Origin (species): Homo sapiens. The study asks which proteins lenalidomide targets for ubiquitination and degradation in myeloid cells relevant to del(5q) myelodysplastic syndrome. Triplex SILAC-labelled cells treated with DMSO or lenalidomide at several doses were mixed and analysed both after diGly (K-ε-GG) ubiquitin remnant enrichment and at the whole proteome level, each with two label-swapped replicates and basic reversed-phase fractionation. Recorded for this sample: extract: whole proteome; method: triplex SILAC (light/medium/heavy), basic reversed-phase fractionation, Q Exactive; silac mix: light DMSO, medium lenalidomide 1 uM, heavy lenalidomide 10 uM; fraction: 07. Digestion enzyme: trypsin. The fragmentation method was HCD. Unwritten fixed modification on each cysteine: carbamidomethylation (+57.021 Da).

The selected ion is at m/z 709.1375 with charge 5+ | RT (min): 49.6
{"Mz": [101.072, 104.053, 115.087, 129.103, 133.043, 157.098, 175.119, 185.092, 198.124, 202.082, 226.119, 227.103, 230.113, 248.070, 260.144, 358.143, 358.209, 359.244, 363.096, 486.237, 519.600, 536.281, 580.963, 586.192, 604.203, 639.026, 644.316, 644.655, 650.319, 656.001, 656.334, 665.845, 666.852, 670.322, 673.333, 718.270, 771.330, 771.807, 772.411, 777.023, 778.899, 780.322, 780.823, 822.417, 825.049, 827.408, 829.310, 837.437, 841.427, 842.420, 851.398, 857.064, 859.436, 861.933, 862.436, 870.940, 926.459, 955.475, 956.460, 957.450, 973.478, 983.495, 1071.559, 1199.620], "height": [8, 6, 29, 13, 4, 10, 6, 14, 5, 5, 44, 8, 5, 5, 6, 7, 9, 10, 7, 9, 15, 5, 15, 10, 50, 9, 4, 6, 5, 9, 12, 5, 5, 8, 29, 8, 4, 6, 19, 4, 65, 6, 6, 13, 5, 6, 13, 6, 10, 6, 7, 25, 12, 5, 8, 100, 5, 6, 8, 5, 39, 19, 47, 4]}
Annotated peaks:
| m/z | ion |
|---|---|
| 101.07 | Q immonium |
| 104.05 | M immonium |
| 133.04 | C(cam) immonium |
| 157.10 | internal-PS-CO |
| 175.12 | y1 |
| 185.09 | internal-PS |
| 198.12 | internal-QP-CO |
| 202.08 | internal-SN |
| 226.12 | internal-QP |
| 227.10 | internal-PE |
| 230.11 | internal-TQ |
| 248.07 | internal-SC |
| 260.14 | internal-MK |
| 358.14 | internal-PEM |
| 358.21 | b3 |
| 359.24 | y3 |
| 363.10 | internal-CSD |
| 486.24 | internal-PEMK |
| 519.60 | y13+++ |
| 536.28 | y9++ |
| 580.96 | y15+++ |
| 604.20 | internal-PGSCSD |
| 656.00 | y17+++ |
| 656.33 | y17+++ iso1 |
| 665.85 | y11++ |
| 670.32 | internal-PSPEMK |
| 673.33 | b6 |
| 772.41 | b7 |
| 778.90 | y13++ |
| 780.32 | b15-NH3++ |
| 780.82 | b15-NH3++ iso1 |
| 822.42 | y14++ |
| 837.44 | y7 |
| 841.43 | b8-H2O |
| 857.06 | y23+++ |
| 859.44 | b8 |
| 861.93 | y15-H2O++ |
| 862.44 | y15-NH3++ |
| 870.94 | y15++ |
| 926.46 | y16-NH3++ |
| 955.48 | b9-H2O |
| 956.46 | b9-NH3 |
| 973.48 | b9 |
| 983.50 | y17++ |
| 1071.56 | y9 |
Interpretation: KTQPSMVSNPGSCSDPQPSPEMKPHSYLDAIR
Assignment confidence: 0.90
Next best: none close
Molecular formula: C149H237N43O51S3
Precursor error: +2.1 ppm
Explained intensity: 83%
Bonds covered: 14 of 31
From protein: E3 ubiquitin-protein ligase makorin-2 (MKRN2, Q9H000)
Protein positions: 121-152
Residues whose order the peaks leave open: K1-Q3, P4-M6, P10-D15, P16-Q17, P20-E21, M22-K23, P24-H25, S26-D29, A30-I31